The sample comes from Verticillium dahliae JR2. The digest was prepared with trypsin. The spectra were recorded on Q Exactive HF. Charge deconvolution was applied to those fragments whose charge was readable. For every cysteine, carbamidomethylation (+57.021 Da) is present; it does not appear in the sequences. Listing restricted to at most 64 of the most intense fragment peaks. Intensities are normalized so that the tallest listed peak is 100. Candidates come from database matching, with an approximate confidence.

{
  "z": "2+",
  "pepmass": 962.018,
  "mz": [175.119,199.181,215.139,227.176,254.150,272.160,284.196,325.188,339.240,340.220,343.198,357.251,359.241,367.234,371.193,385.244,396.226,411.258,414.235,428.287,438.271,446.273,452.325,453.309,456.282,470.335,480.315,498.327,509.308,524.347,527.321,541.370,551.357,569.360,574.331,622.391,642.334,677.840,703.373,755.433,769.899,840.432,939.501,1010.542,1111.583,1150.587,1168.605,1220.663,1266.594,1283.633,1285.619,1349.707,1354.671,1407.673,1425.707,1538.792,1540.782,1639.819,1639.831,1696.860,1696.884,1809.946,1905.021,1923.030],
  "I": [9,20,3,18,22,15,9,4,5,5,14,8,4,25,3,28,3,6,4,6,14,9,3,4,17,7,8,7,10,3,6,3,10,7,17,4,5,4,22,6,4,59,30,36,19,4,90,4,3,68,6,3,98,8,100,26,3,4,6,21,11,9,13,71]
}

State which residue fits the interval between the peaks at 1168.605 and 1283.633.
Taking the difference yields 115.028, in agreement with aspartate (D), residue mass 115.027.

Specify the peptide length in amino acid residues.
Residues: 19.

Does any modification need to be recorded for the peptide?
None.

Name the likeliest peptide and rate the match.
ILGTLAADGTAVHEQSALR
Probability correct: 0.99

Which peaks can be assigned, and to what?
1425.707 y14, 1354.671 y13, 1168.605 y11, 1923.030 precursor, 1283.633 y12, 840.432 y7, 1010.542 y9, 939.501 y8, 385.244 b4, 1538.792 y15, 367.234 b4-18, 703.373 y6, 254.150 int. LGT-18, 1696.860 y17, 199.181 a2, 1111.583 y10, 227.176 b2, 574.331 y5, 272.160 int. LGT, 343.198 int. GTLA, 551.357 b6-18, 175.119 y1, 1809.946 y18, 284.196 b3, 446.273 y4, 480.315 b5-18, 357.251 a4, 470.335 a5, 498.327 b5, 569.360 b6, 755.433 b8, 1639.831 y16, 1150.587 y11-18, 622.391 b7-18, 359.241 y3, 1220.663 b13, 769.899 y15^2, 677.840 y13^2, 541.370 a6, 215.139 int. TL, 371.193 int. LAAD, 1349.707 b14

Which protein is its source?
Aspartate-semialdehyde dehydrogenase (VDGE_02459, A0A2J8EDF1), residues 218 to 236; the same sequence is also encoded elsewhere (other genes: 1).

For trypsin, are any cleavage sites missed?
The peptide contains none.

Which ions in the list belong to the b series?
b2, b3, b4, b5, b6, b8, b13 and b14.

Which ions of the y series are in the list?
y1, y3, y4, y5, y6, y7, y8, y9, y10, y11, y12, y13, y14, y15, y16, y17 and y18.